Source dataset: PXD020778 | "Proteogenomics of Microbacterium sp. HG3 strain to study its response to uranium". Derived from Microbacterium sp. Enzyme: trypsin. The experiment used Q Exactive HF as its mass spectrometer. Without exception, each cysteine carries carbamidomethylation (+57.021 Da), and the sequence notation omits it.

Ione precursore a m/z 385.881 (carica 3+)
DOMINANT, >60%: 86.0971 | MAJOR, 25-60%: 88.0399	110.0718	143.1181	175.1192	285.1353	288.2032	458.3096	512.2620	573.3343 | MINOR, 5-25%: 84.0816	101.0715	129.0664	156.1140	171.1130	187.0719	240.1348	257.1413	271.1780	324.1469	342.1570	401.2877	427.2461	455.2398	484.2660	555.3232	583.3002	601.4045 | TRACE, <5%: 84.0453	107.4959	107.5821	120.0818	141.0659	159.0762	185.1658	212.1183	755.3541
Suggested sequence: HFGIGADGILR, probability 98%
Modified residues: none
Theoretical neutral mass: 1154.6196 Da
Explained intensity: 91%
Bonds covered: 9 of 10
Residues the ladder does not order: H1-F2
Assigned peaks: 86.10 [L/I immonium], 88.04 [D immonium], 101.07 [int(GA-CO)], 110.07 [H immonium], 120.08 [F immonium], 129.07 [int(GA)], 143.12 [int(GI-CO)], 159.08 [int(AD-CO)], 171.11 [int(GI)], 175.12 [y1], 187.07 [int(AD)], 257.14 [a2], 271.18 [y2-NH3], 285.14 [b2], 288.20 [y2], 324.15 [b3-H2O], 342.16 [b3], 401.29 [y3], 427.25 [y9-H2O++], 455.24 [b4], 458.31 [y4], 484.27 [a5], 512.26 [b5], 555.32 [y5-H2O], 573.33 [y5], 583.30 [b6], 755.35 [b8]